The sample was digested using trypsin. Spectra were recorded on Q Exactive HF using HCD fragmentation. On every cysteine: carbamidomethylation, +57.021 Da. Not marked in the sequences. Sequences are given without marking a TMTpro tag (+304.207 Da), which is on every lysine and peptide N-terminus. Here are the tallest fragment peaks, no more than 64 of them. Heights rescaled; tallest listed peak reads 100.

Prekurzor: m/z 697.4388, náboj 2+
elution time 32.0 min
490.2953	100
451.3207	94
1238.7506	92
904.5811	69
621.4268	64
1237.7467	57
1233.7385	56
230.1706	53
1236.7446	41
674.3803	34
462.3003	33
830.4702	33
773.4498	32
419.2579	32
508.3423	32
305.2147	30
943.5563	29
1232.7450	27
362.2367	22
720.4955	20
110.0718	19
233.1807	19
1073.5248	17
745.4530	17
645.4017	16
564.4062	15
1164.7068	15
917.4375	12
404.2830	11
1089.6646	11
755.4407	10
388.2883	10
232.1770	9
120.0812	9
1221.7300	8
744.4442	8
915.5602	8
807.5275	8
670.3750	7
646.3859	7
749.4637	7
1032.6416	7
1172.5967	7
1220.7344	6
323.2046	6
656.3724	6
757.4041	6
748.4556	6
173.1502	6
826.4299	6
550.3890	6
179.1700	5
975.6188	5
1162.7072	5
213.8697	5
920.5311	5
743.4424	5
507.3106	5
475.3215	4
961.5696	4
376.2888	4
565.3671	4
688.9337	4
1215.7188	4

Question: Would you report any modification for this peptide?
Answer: Negative.

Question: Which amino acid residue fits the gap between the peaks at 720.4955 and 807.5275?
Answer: Taking the difference yields 87.0320, in agreement with serine (S), residue mass 87.0320.

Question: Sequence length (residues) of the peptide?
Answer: 9 residues.

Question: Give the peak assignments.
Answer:
m/z 451.3207: y1 +K
m/z 564.4062: y2 +I
m/z 621.4268: y3 +G
m/z 720.4955: y4 +V
m/z 807.5275: y5 +S
m/z 904.5811: y6 +P
m/z 975.6188: y7 +A
m/z 1032.6416: y8 +G
m/z 362.2367: b1 +G
m/z 419.2579: b2 +G
m/z 490.2953: b3 +A
m/z 674.3803: b5 +PS
m/z 773.4498: b6 +V
m/z 830.4702: b7 +G
m/z 943.5563: b8 +I
m/z 656.3724: b5-H2O
m/z 755.4407: b6-H2O
m/z 462.3003: a3
m/z 646.3859: a5
m/z 745.4530: a6
m/z 915.5602: a8
m/z 305.2147: cleaved tag

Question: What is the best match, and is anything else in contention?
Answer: {"GGAPSVGIK": "99%"}